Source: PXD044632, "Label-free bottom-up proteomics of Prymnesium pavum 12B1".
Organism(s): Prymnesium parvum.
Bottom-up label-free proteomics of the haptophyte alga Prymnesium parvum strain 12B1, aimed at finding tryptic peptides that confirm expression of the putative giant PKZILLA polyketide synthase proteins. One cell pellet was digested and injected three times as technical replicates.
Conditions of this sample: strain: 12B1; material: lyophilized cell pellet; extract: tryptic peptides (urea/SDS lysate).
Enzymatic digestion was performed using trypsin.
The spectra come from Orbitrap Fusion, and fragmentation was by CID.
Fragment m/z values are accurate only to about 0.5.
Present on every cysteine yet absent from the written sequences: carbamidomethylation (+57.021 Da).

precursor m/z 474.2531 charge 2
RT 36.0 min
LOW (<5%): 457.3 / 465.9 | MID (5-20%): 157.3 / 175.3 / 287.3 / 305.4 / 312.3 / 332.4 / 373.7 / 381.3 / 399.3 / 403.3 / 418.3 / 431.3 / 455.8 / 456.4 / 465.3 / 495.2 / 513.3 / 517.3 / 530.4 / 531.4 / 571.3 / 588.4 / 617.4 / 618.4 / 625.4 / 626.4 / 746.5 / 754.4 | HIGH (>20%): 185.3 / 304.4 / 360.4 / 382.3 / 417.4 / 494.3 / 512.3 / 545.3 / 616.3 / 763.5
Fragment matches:
175.3 → y1
360.4 → y3
431.3 → y4
545.3 → y5
616.3 → y6
763.5 → y7
382.3 → y7++
185.3 → b2
332.4 → b3
403.3 → b4
517.3 → b5
588.4 → b6
746.5 → y7-NH3
571.3 → b6-NH3
157.3 → a2
304.4 → a3
465.3 → prec-H2O++
Call: AIFANAGQR, probability 0.99
Modified residues: none; Monoisotopic mass: 946.4985 Da; Intensity explained: 57%; Backbone bonds with an ion: 6 of 8; Protein's organism: Prymnesium parvum; Order not shown by the fragments: A1-I2, G7-Q8